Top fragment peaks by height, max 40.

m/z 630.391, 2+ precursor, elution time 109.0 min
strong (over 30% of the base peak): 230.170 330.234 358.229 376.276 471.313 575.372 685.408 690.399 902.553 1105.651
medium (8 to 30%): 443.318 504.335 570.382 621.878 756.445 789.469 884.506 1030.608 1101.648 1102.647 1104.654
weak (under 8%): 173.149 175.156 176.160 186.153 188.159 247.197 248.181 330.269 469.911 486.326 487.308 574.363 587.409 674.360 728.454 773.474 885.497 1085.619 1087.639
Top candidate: [+229.1629]-QLVDAQK[+229.1629] 99%
Molecular formula: C50[13C]8H100N12[15N]2O16
Calculated monoisotopic mass: 1258.7651 Da
Matched intensity: 77%
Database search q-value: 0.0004
From protein: Ankycorbin (RAI14, Q9P0K7)
Taxon: Homo sapiens
Observed mass: 1258.767 Da
Fragment matches:
230.17 cleaved tag
330.23 a1
358.23 b1
376.28 y1
443.32 a2
471.31 b2
486.33 y2-H2O
487.31 y2-NH3
504.34 y2
570.38 b3
575.37 y3
621.88 p-NH3^2
685.41 b4
690.40 y4
728.45 a5
756.45 b5
789.47 y5
884.51 b6
902.55 y6

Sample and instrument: The sample material stems from Homo sapiens. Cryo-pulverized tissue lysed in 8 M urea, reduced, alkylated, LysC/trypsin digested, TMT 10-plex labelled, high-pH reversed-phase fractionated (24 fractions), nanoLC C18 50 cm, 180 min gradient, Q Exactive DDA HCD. The digesting enzyme was trypsin. Run on Q Exactive, fragmented with HCD.